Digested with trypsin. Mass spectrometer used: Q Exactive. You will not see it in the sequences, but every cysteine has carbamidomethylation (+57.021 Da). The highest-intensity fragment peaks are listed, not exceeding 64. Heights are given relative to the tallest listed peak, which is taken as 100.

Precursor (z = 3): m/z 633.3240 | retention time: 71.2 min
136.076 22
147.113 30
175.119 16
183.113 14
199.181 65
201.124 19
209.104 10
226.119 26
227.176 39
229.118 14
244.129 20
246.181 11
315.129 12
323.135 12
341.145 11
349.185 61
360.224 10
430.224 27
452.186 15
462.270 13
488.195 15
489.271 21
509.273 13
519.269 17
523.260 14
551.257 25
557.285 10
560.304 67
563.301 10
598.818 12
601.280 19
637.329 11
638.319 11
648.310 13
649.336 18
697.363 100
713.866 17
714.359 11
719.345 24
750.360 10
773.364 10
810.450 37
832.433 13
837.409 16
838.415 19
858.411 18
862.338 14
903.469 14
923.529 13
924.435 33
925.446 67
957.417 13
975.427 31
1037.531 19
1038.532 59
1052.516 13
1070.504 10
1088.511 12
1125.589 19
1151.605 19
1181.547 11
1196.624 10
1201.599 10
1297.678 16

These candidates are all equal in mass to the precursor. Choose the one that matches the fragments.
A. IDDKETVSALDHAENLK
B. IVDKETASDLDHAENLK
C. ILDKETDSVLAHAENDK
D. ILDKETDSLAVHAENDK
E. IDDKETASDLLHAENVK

E

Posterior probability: 99%
What each peak is: 147.113 -> y1; 199.181 -> int(LL-CO); 201.124 -> a2; 209.104 -> int(HA); 227.176 -> int(LL); 229.118 -> b2; 244.129 -> int(DK); 246.181 -> y2; 315.129 -> int(AEN); 349.185 -> y6^2+; 360.224 -> y3; 452.186 -> int(HAEN); 462.270 -> y8^2+; 489.271 -> y4; 557.285 -> y15^3+; 560.304 -> y5; 563.301 -> y10^2+; 598.818 -> y11^2+; 601.280 -> b5; 649.336 -> y12^2+; 697.363 -> y6; 713.866 -> y13^2+; 773.364 -> b7; 810.450 -> y7; 923.529 -> y8; 957.417 -> b9-H2O; 975.427 -> b9; 1070.504 -> b10-H2O; 1088.511 -> b10; 1125.589 -> y10; 1196.624 -> y11; 1201.599 -> b11; 1297.678 -> y12